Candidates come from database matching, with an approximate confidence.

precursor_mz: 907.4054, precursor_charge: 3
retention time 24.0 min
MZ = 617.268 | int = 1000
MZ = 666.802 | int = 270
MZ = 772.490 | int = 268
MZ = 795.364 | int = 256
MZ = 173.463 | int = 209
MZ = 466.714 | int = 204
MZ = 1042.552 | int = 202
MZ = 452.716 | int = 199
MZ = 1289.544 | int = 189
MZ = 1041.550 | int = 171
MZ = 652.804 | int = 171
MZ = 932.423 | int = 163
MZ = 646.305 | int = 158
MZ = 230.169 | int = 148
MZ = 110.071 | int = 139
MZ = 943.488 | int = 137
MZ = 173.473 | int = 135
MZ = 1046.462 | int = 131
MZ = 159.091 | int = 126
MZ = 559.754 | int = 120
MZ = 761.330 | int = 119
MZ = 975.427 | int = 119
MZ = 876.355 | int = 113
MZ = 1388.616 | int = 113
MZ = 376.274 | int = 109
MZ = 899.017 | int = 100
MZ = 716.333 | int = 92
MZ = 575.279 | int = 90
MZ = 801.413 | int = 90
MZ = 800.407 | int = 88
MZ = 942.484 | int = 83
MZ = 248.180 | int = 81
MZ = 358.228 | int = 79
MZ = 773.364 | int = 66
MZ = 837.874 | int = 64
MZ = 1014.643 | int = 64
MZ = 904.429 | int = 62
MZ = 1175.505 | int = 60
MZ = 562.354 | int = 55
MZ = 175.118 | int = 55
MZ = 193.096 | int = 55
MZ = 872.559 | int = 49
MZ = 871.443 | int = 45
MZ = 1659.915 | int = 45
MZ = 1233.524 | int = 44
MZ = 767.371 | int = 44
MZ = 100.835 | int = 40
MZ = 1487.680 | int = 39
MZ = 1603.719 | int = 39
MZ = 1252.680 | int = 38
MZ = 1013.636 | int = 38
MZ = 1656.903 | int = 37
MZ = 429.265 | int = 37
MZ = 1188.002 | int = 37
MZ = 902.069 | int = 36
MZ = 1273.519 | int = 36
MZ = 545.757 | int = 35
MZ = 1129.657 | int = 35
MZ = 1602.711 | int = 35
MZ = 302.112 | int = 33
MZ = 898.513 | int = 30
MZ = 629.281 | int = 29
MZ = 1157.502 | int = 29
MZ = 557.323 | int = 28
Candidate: [TMT6plex]-GQC[Carbamidomethyl]YH[Carbamidomethyl]WDVVNEAVDDNGNWR
Reliability: 0.30
Runners-up: something else 0.70
Fragment assignments:
MZ = 617.268 | int = 1000 | annotation = b7++
MZ = 666.802 | int = 270 | annotation = b8++
MZ = 772.490 | int = 268 | annotation = unknown
MZ = 795.364 | int = 256 | annotation = unknown
MZ = 173.463 | int = 209 | annotation = unknown
MZ = 466.714 | int = 204 | annotation = b5++
MZ = 1042.552 | int = 202 | annotation = unknown
MZ = 452.716 | int = 199 | annotation = unknown
MZ = 1289.544 | int = 189 | annotation = y11
MZ = 1041.550 | int = 171 | annotation = unknown
MZ = 652.804 | int = 171 | annotation = unknown
MZ = 932.423 | int = 163 | annotation = b5
MZ = 646.305 | int = 158 | annotation = y5
MZ = 230.169 | int = 148 | annotation = tag ion
MZ = 110.071 | int = 139 | annotation = H immonium
MZ = 943.488 | int = 137 | annotation = unknown
MZ = 173.473 | int = 135 | annotation = unknown
MZ = 1046.462 | int = 131 | annotation = y9
MZ = 159.091 | int = 126 | annotation = W immonium
MZ = 559.754 | int = 120 | annotation = b6++
MZ = 761.330 | int = 119 | annotation = y6
MZ = 975.427 | int = 119 | annotation = y8
MZ = 876.355 | int = 113 | annotation = y7
MZ = 1388.616 | int = 113 | annotation = y12
MZ = 376.274 | int = 109 | annotation = unknown
MZ = 899.017 | int = 100 | annotation = unknown
MZ = 716.333 | int = 92 | annotation = b9++
MZ = 575.279 | int = 90 | annotation = b3
MZ = 801.413 | int = 90 | annotation = unknown
MZ = 800.407 | int = 88 | annotation = unknown
MZ = 942.484 | int = 83 | annotation = unknown
MZ = 248.180 | int = 81 | annotation = unknown
MZ = 358.228 | int = 79 | annotation = unknown
MZ = 773.364 | int = 66 | annotation = b10++
MZ = 837.874 | int = 64 | annotation = b11++
MZ = 1014.643 | int = 64 | annotation = unknown
MZ = 904.429 | int = 62 | annotation = a5
MZ = 1175.505 | int = 60 | annotation = y10
MZ = 562.354 | int = 55 | annotation = unknown
MZ = 175.118 | int = 55 | annotation = y1
MZ = 193.096 | int = 55 | annotation = unknown
MZ = 872.559 | int = 49 | annotation = unknown
MZ = 871.443 | int = 45 | annotation = unknown
MZ = 1659.915 | int = 45 | annotation = unknown
MZ = 1233.524 | int = 44 | annotation = b7
MZ = 767.371 | int = 44 | annotation = unknown
MZ = 100.835 | int = 40 | annotation = unknown
MZ = 1487.680 | int = 39 | annotation = y13
MZ = 1603.719 | int = 39 | annotation = y14 M+1
MZ = 1252.680 | int = 38 | annotation = unknown
MZ = 1013.636 | int = 38 | annotation = unknown
MZ = 1656.903 | int = 37 | annotation = unknown
MZ = 429.265 | int = 37 | annotation = unknown
MZ = 1188.002 | int = 37 | annotation = unknown
MZ = 902.069 | int = 36 | annotation = unknown
MZ = 1273.519 | int = 36 | annotation = unknown
MZ = 545.757 | int = 35 | annotation = unknown
MZ = 1129.657 | int = 35 | annotation = unknown
MZ = 1602.711 | int = 35 | annotation = y14
MZ = 302.112 | int = 33 | annotation = internal WD
MZ = 898.513 | int = 30 | annotation = unknown
MZ = 629.281 | int = 29 | annotation = y5-NH3
MZ = 1157.502 | int = 29 | annotation = y10-H2O
MZ = 557.323 | int = 28 | annotation = unknown

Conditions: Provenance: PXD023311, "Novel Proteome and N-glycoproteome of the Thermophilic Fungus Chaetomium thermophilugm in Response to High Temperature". This sample is of Thermochaetoides thermophila origin. The protease used was trypsin. Acquisition: HCD on Q Exactive Plus.